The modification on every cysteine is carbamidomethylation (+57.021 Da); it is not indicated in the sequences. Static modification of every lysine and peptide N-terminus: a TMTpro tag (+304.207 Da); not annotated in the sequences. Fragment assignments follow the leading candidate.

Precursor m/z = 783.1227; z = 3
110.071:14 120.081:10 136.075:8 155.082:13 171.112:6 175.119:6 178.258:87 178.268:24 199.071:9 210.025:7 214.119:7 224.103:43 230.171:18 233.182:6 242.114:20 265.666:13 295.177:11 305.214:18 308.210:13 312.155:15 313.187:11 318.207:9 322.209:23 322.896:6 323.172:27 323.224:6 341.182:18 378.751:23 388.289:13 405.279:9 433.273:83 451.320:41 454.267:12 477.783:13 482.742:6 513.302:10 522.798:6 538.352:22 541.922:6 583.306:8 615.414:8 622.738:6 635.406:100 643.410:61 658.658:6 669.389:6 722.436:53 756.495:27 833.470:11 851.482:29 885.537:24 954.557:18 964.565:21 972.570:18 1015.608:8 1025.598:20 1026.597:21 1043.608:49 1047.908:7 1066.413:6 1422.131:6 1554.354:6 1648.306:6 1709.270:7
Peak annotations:
451.320	y(1)
538.352	y(2)
635.406	y(3)
318.207	y(3)++
722.436	y(4)
851.482	y(5)
964.565	y(6)
433.273	b(1)
643.410	b(3)
756.495	b(4)
885.537	b(5)
972.570	b(6)
1043.608	b(7)
833.470	y(5)-H2O
513.302	b(2)-NH3
954.557	b(6)-H2O
1025.598	b(7)-H2O
405.279	a(1)
615.414	a(3)
1015.608	a(7)
155.082	internal PG
224.103	internal PGS-H2O
242.114	internal PGS
341.182	internal PGSV
454.267	internal PGSVL
583.306	internal PGSVLE
305.214	whole tag
1026.597	b(7)-H2O isotope
First choice: QPLLESAPGSVLESPSK, probable, 90%
Modified residues: only the fixed ones; Elemental formula: C92[13C]14H177N21[15N]4O33; Calculated mass: 2346.3292 Da; Precursor error: +7.3 ppm; Share of listed intensity explained: 63%; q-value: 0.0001; Protein match: Nascent polypeptide-associated complex subunit alpha, muscle-specific form (Naca, P70670); Location: 1923-1939; Taxon: Mus musculus; Precursor neutral mass: 2346.346 Da

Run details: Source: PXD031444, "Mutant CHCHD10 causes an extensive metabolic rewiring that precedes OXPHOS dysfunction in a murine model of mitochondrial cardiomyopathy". The sample comes from Mus musculus. The proteins were cleaved with trypsin. Measured on Orbitrap Fusion Lumos (HCD).